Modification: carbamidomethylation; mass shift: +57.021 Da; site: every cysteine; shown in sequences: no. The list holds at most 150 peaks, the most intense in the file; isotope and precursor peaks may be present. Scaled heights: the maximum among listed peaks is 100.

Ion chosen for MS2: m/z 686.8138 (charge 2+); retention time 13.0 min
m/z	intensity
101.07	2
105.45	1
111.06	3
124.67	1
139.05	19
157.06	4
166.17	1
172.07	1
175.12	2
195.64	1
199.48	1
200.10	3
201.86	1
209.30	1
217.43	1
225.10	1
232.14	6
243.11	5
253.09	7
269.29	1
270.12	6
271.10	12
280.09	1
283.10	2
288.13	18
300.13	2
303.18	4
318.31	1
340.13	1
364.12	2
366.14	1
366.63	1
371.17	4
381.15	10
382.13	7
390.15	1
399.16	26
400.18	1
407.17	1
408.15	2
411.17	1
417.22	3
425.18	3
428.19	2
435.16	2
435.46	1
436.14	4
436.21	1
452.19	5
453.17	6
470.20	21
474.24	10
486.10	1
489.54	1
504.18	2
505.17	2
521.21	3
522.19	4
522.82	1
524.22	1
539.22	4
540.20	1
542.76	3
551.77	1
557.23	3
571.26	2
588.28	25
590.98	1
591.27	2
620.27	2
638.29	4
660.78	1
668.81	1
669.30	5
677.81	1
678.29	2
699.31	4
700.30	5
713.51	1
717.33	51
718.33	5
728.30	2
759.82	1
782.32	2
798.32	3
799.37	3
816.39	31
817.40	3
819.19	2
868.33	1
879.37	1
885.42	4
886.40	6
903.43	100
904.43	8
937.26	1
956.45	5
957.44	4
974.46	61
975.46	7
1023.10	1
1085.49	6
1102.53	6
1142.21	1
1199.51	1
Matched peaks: Q immonium 101.07; b2-H2O 139.05; b2 157.06; internal GN 172.07; y1 175.12; internal QA 200.10; y2 232.14; a3 243.11; b3-H2O 253.09; b3 271.10; internal GNQ 300.13; y3 303.18; a4 371.17; b4-H2O 381.15; b4-NH3 382.13; b4 399.16; internal VENG 400.18; y4 417.22; b5-H2O 452.19; b5-NH3 453.17; b5 470.20; y5 474.24; b6-H2O 539.22; b6-NH3 540.20; y11-H2O 2+ 542.76; y11 2+ 551.77; b6 557.23; y6-NH3 571.26; y6 588.28; b7-H2O 638.29; p-H2O 2+ 677.81; p-NH3 2+ 678.29; y7-H2O 699.31; y7-NH3 700.30; y7 717.33; y7 isotope 718.33; y8-NH3 799.37; y8 816.39; y8 isotope 817.40; y9-H2O 885.42; y9-NH3 886.40; y9 903.43; y9 isotope 904.43; y10-H2O 956.45; y10-NH3 957.44; y10 974.46; y10 isotope 975.46; y11-NH3 1085.49; y11 1102.53
Sequence: (+42.01)-GGNQASVENGNAGR (confidence 0.99)
Molecular formula: C52H85N21O23
Calculated mass: 1371.6127 Da
Error: +0.2 ppm
Cleavages seen: 12 of 13
Protein: Extracellular superoxide dismutase [Cu-Zn] (SOD3, P08294)
Protein positions: 190-203
Taxon: Homo sapiens
Residues whose order the peaks leave open: G1-G2

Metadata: The sample analysed here came from Homo sapiens. Protease used: trypsin. Ion dissociation was performed by HCD.